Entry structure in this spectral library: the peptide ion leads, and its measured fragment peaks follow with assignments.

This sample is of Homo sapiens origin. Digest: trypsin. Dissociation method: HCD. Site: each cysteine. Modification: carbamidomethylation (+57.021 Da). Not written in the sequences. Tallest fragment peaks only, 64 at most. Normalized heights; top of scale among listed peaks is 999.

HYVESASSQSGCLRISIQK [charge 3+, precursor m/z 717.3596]
- 101.07=154 <Q immonium>
- 110.07=999 <H immonium>
- 129.10=731 <y1-H2O>
- 130.09=199 <y1-NH3>
- 136.08=165 <Y immonium>
- 147.11=302 <y1>
- 229.12=82 <internal-VE>
- 235.14=65 <internal-YV-CO>
- 240.13=148
- 242.15=158 <internal-IQ>
- 244.16=70
- 257.16=130 <y2-H2O>
- 258.14=248 <y2-NH3>
- 263.14=97 <internal-YV>
- 273.13=677 <a2>
- 275.17=164 <y2>
- 301.13=986 <b2>
- 382.19=180 <b3-H2O>
- 400.20=98 <b3>
- 500.28=123
- 529.24=120 <b4>
- 561.29=88
- 594.62=74
- 601.68=86
- 617.83=283
- 667.37=235
- 687.31=87 <b6>
- 688.86=92 <y12^2>
- 699.88=94
- 711.36=126 <p-H2O^3>
- 711.69=299 <p-NH3^3>
- 723.90=137
- 732.38=129 <y13^2>
- 756.33=66 <b7-H2O>
- 767.89=112 <y14^2>
- 774.35=82 <b7>
- 779.42=113
- 782.35=92
- 811.42=261 <y15^2>
- 828.89=103
- 829.40=197 <b15-H2O^2>
- 832.41=74
- 866.93=72 <y16-H2O^2>
- 872.90=98 <b16-H2O^2>
- 875.94=323 <y16^2>
- 878.49=83
- 881.90=139 <b16^2>
- 891.43=395
- 909.94=106
- 910.92=88
- 916.46=88 <y17-H2O^2>
- 925.47=788 <y17^2>
- 929.45=64 <b17-H2O^2>
- 929.94=80 <b17-NH3^2>
- 938.45=162 <b17^2>
- 1002.47=100 <b18^2>
- 1002.99=148
- 1007.01=438 <y18^2>
- 1015.52=65
- 1074.60=114 <y9>
- 1161.63=177 <y10>
- 1192.67=190
- 1282.57=76
- 1463.74=67 <y13>
Match confidence: almost certain

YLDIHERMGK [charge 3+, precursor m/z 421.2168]
- 101.07=33
- 102.06=35 <E immonium>
- 110.07=133 <H immonium>
- 119.05=67
- 120.08=121
- 129.07=34
- 129.10=243 <y1-H2O>
- 130.09=93 <y1-NH3>
- 136.08=999 <Y immonium>
- 143.12=82
- 147.04=37
- 147.11=128 <y1>
- 165.05=86
- 171.08=26
- 171.11=105
- 182.08=139
- 197.13=47
- 201.12=100 <internal-LD-CO>
- 204.13=26 <y2>
- 210.03=31
- 214.16=21
- 226.14=23
- 229.12=34 <internal-LD>
- 240.10=46
- 241.08=22
- 242.15=25
- 244.16=29
- 249.16=200 <a2>
- 258.11=35
- 260.20=63
- 272.18=23
- 277.16=27 <b2>
- 291.67=37
- 293.67=25
- 300.19=82
- 315.14=48
- 325.19=21
- 353.18=27
- 363.18=30
- 366.18=28 <internal-DIH>
- 370.19=42 <y6-H2O^2>
- 370.68=28 <y6-NH3^2>
- 379.19=349 <y6^2>
- 382.22=22
- 383.22=22
- 412.21=22
- 429.20=35
- 435.73=178 <y7^2>
- 458.23=24
- 484.24=27 <y8-H2O^2>
- 484.74=38 <y8-NH3^2>
- 491.27=35 <y4>
- 492.22=25
- 493.25=279 <y8^2>
- 496.30=24
- 549.79=249 <y9^2>
- 574.28=63
- 586.33=72
- 587.32=29
- 599.36=88
- 620.32=127 <y5>
- 629.28=32
- 757.37=127 <y6>
- 888.37=58
Match confidence: almost certain